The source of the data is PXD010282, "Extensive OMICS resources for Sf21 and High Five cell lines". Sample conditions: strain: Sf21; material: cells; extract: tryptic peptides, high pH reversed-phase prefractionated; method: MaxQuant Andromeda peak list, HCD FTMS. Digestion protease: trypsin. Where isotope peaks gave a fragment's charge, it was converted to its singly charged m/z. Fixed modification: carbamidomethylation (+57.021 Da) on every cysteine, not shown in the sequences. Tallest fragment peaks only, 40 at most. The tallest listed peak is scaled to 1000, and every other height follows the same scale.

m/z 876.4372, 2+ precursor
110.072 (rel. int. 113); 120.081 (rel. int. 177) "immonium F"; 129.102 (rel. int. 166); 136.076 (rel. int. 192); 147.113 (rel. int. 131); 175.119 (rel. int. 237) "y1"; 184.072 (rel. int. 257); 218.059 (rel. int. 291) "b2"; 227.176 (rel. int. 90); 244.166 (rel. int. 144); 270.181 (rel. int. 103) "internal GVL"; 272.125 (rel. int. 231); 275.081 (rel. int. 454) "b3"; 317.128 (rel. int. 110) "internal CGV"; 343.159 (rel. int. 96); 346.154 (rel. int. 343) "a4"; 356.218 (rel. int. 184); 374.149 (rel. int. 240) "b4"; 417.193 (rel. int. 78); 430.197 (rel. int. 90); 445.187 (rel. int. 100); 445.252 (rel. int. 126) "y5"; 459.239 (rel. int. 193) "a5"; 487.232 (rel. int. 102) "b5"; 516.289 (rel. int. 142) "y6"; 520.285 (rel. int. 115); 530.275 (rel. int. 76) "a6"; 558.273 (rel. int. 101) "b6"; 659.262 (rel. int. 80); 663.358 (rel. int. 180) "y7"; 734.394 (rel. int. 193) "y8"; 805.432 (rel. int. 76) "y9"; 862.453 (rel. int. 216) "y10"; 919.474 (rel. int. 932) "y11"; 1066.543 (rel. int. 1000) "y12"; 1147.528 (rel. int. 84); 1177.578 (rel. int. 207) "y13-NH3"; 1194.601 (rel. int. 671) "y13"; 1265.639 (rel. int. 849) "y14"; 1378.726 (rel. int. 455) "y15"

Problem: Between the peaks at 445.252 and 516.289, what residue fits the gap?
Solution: Gap 71.037: alanine (A), residue mass 71.037.

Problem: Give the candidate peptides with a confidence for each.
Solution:
1. GCGVLAQFGGAAFAGAAAR, probability 99%

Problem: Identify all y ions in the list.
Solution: y1, y5, y6, y7, y8, y9, y10, y11, y12, y13, y14 and y15.

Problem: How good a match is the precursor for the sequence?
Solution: Error in ppm: +1.4 (calculated m/z 876.4359).

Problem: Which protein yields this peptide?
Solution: Importin-5 (LOC118262844, A0A2H1V8C6, Spodoptera frugiperda), residues 938 to 956.

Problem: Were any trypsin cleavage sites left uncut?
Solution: None.